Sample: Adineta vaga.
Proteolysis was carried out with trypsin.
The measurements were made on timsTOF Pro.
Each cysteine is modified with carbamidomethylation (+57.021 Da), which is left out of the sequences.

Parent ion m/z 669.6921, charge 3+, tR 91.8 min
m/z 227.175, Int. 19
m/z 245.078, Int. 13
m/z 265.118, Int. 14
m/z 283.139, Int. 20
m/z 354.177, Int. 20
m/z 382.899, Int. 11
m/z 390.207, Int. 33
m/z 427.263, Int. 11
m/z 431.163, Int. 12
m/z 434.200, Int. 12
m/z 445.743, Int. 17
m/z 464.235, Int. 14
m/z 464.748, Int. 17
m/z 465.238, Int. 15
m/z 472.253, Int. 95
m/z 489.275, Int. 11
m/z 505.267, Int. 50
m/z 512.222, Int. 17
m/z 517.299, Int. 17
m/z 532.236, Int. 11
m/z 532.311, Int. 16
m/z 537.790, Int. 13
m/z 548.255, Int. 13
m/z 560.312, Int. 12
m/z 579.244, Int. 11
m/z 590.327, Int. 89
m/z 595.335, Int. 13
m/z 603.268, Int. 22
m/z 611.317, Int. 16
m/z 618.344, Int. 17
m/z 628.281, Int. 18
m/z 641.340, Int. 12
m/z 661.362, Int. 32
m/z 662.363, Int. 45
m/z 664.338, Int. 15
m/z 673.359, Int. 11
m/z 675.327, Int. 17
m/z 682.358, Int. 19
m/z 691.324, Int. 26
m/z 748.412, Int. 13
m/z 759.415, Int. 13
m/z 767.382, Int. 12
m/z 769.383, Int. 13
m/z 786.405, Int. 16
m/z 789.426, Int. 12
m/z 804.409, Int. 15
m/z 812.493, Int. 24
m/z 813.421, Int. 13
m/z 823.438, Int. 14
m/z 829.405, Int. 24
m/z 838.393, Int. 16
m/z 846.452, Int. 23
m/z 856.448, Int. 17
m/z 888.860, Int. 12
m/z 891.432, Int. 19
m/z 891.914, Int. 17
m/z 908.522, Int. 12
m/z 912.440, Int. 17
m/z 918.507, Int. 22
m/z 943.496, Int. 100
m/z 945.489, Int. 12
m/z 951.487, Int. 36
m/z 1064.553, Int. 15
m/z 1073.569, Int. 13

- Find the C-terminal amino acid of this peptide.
  R (arginine).

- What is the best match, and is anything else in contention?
  1. LLYDLADLFPGQATVGASR, 0.99

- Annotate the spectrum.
  227.175 → b2
283.139 → int PGQ
354.177 → int PGQA
390.207 → y4
472.253 → y10^2
489.275 → y5
505.267 → b4
590.327 → y6
618.344 → b5
661.362 → y7
786.405 → b7-H2O
789.426 → y8
804.409 → b7
829.405 → y9-NH3
846.452 → y9
943.496 → y10
1064.553 → b9

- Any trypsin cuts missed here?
  No missed sites.

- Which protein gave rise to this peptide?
  Electron transfer flavoprotein alpha/beta-subunit N-terminal domain-containing protein (XAT740_LOCUS39672, A0A815T615, Adineta ricciae), residues 506 to 524; number of other genes with the same peptide: 16.

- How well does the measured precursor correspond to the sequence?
  Calculation gives m/z 669.6897, hence an error of +3.6 ppm.